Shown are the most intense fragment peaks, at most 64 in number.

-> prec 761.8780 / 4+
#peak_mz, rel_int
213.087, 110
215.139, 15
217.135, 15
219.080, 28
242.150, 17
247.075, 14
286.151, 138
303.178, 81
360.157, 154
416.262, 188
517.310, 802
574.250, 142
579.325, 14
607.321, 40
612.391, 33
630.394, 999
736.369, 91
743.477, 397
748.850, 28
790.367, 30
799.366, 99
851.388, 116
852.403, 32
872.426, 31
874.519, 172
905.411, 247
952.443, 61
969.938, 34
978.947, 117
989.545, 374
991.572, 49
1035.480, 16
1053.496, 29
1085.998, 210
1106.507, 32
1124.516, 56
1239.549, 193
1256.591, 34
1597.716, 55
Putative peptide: VLQEHEDTTADKETPDFVDMLLTIQR [near certain, 99%]
Formula: C131H210N34O47S | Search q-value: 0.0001 | Order not fixed by the main ion series: V1-H5, K12-E13, P15-D16, Q25-R26
Ion assignments:
* 630.39 = y5
* 517.31 = y4
* 743.48 = y6
* 989.55 = y8
* 905.41 = b16 2+
* 1086.00 = b19 2+
* 1239.55 = b11
* 416.26 = y3
* 874.52 = y7
* 360.16 = int(PDF)
* 574.25 = int(PDFVD)
* 286.15 = y2-NH3
* 978.95 = b17 2+
* 851.39 = b7
* 213.09 = int(PD)
* 799.37 = b14 2+
* 736.37 = b6
* 303.18 = y2
* 952.44 = b8
* 1124.52 = b10
* 607.32 = b5
* 969.94 = b17-H2O 2+
* 612.39 = y5-H2O
* 1106.51 = b10-H2O
* 790.37 = b14-H2O 2+
* 1053.50 = b9
* 748.85 = b13 2+
* 219.08 = int(DM-CO)
* 242.15 = int(LQ)
* 1035.48 = b9-H2O
* 215.14 = int(LT)
* 579.33 = a5
* 247.08 = int(DM)

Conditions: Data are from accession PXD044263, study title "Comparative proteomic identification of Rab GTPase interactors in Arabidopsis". The analysed material came from Arabidopsis thaliana. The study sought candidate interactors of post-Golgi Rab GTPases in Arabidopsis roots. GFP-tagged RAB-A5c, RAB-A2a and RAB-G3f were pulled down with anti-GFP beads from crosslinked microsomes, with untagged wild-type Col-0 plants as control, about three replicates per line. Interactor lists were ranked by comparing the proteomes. Sample conditions: strain: Col-0; material: roots; treatment: naphthyl acetic acid; dose: 5 µM; time: 3 days after treatment (17 days growth); medium: 0.3x Murashige and Skoog, 1% sucrose, liquid; extract: anti-GFP co-immunoprecipitation of crosslinked microsomes. The proteins were cleaved with trypsin. The mass spectrometer was Q Exactive.